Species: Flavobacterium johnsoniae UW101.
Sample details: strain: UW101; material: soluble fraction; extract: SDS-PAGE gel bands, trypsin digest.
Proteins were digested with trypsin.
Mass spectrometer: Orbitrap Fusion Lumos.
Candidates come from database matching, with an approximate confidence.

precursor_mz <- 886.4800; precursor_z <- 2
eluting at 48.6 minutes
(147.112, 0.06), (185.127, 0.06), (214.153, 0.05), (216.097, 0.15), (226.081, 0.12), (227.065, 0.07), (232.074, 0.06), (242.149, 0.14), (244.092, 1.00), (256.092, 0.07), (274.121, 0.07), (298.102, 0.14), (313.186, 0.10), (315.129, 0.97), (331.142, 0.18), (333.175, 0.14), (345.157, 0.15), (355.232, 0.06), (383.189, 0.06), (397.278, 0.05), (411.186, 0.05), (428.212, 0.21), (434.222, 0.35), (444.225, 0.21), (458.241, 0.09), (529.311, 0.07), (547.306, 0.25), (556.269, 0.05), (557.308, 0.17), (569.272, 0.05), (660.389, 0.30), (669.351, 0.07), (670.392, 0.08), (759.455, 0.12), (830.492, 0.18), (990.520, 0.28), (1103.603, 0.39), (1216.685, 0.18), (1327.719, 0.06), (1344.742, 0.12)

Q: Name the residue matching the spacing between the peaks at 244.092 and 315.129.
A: The peaks are 71.037 apart, matching alanine (A) with residue mass 71.037.

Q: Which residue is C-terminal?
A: K = lysine.

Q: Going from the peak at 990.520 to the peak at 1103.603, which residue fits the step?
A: With a residue mass of 113.084, leucine or isoleucine (L/I) matches the gap of 113.083.

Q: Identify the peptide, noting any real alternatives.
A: NEALQILC[Carbamidomethyl]AVLLTGEK (prob. 99%)

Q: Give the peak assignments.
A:
* 147.112 = y1
* 185.127 = internal AL
* 214.153 = internal LQ-CO
* 216.097 = a2
* 226.081 = b2-H2O
* 227.065 = b2-NH3
* 232.074 = internal C[Carbamidomethyl]A
* 242.149 = internal LQ
* 244.092 = b2
* 274.121 = internal LC[Carbamidomethyl]
* 298.102 = b3-NH3
* 313.186 = internal ALQ
* 315.129 = b3
* 331.142 = internal C[Carbamidomethyl]AV
* 333.175 = y3
* 345.157 = internal LC[Carbamidomethyl]A
* 355.232 = internal LQI
* 397.278 = internal AVLL
* 411.186 = b4-NH3
* 428.212 = b4
* 434.222 = y4
* 444.225 = internal LC[Carbamidomethyl]AV
* 458.241 = internal ILC[Carbamidomethyl]A
* 547.306 = y5
* 556.269 = b5
* 660.389 = y6
* 669.351 = b6
* 759.455 = y7
* 830.492 = y8
* 990.520 = y9
* 1103.603 = y10
* 1216.685 = y11
* 1327.719 = y12-NH3
* 1344.742 = y12